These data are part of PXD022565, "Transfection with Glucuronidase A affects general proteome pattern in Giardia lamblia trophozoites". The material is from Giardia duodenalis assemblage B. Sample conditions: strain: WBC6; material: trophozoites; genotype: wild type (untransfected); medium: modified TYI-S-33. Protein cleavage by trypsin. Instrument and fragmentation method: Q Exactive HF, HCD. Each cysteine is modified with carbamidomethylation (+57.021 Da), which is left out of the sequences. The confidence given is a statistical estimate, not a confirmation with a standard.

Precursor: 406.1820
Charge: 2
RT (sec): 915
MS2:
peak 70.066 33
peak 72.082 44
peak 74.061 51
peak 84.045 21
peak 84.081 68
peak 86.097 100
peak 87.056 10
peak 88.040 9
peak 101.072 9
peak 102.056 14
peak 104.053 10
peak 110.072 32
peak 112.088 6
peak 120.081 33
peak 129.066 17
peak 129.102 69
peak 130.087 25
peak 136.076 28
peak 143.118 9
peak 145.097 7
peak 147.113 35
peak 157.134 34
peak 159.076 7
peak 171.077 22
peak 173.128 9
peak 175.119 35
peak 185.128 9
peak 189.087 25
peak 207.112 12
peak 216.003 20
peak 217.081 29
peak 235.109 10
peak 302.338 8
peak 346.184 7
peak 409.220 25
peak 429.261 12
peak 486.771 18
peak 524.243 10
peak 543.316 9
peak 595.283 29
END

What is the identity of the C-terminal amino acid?
Arginine, i.e. R.

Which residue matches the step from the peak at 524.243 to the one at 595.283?
The separation is 71.040, consistent with alanine (A) at residue mass 71.037.

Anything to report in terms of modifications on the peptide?
No, none to report.

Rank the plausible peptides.
#1 TDADSFR - 99%

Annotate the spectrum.
74.061 -> a1, 88.040 -> imm D, 112.088 -> imm R-NH3, 120.081 -> imm F, 175.119 -> y1, 189.087 -> a2, 217.081 -> b2, 409.220 -> y3, 524.243 -> y4, 595.283 -> y5

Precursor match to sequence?
With a calculated m/z of 406.1827, the error comes to -1.7 ppm.

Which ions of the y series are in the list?
y1, y3, y4 and y5.

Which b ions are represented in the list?
b2.

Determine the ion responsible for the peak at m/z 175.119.
Identity of m/z 175.119: y1 - the last residue (R), charge 1+.